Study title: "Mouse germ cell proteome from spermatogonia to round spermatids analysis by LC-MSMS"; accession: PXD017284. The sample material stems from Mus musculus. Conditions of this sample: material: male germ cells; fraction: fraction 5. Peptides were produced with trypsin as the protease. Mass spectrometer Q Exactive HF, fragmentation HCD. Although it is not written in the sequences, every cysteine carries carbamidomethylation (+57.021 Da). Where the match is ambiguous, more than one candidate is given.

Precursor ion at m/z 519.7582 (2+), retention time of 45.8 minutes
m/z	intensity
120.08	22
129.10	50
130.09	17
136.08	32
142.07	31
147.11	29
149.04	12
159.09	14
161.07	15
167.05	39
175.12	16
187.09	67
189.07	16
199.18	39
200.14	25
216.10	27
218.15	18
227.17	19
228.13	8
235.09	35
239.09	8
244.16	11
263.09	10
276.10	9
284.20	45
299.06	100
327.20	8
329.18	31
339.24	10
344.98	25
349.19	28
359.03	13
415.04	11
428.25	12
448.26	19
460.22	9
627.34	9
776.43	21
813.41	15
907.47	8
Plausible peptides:
- MMTNLVMAK (prob. 0.99)
Mods: none
Elemental formula: C43H79N11O12S3
Error: -5.1 ppm
Share of listed intensity explained: 28%
From protein: Spastin (Spast, Q9QYY8)
Measured neutral mass: 1037.502 Da
Residues whose order the peaks leave open: T3-L5
Peaks accounted for: {"y1-H2O": 129.10, "a2": 235.09, "y1": 147.11, "y3": 349.19, "y2-H2O": 200.14, "y7": 776.43, "y4": 448.26, "y2": 218.15, "y1-NH3": 130.09, "b2": 263.09, "y8": 907.47}